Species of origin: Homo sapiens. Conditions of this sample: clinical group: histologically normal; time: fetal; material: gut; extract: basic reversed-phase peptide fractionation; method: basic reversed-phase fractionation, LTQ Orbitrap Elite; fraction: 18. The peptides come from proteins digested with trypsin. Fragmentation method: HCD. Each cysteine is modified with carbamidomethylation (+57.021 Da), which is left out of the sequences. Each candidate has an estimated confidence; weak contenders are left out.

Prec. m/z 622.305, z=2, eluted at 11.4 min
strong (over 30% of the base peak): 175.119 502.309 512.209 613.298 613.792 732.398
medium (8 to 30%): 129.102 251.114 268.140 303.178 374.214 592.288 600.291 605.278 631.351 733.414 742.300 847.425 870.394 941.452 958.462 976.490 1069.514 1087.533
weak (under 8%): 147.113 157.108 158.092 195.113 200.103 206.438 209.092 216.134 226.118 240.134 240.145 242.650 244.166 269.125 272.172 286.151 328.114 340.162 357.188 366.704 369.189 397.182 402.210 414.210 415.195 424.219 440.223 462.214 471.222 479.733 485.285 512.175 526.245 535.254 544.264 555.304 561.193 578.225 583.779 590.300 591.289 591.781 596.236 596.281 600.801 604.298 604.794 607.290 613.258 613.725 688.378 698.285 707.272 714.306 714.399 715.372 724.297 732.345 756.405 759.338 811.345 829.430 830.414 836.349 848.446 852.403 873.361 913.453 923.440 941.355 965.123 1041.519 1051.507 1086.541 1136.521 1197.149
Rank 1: (pyro)-QREDTEKAQR
Conf.: 99%
Modifications: cyclisation to pyroglutamate on the N-terminus; Molecular formula: C49H82N18O20; Calculated mass: 1242.5953 Da; Bonds covered: 8 of 9; Measured neutral mass: 1242.595 Da; Residues whose order the peaks leave open: Q1-R2
Peaks accounted for: {"157.11": "y1-H2O+", "158.09": "y1-NH3+", "175.12": "y1+", "200.10": "internal AQ", "240.15": "a2+", "251.11": "b2-NH3+", "268.14": "b2+", "286.15": "y2-NH3+", "303.18": "y2+", "357.19": "y3-NH3+", "366.70": "y6++", "369.19": "a3+", "374.21": "y3+", "397.18": "b3+", "424.22": "y7++", "462.21": "b8-H2O++", "471.22": "b8++", "479.73": "y8-H2O++", "485.29": "y4-NH3+", "502.31": "y4+", "512.21": "b4+", "526.25": "b9-H2O++", "535.25": "b9++", "596.24": "b5-NH3+", "613.26": "b5+", "613.30": "precursor-H2O++", "613.79": "precursor-NH3++", "631.35": "y5+", "714.31": "a6+", "715.37": "y6-NH3+", "732.40": "y6+", "742.30": "b6+", "847.43": "y7+", "870.39": "b7+", "958.46": "y8-H2O+"}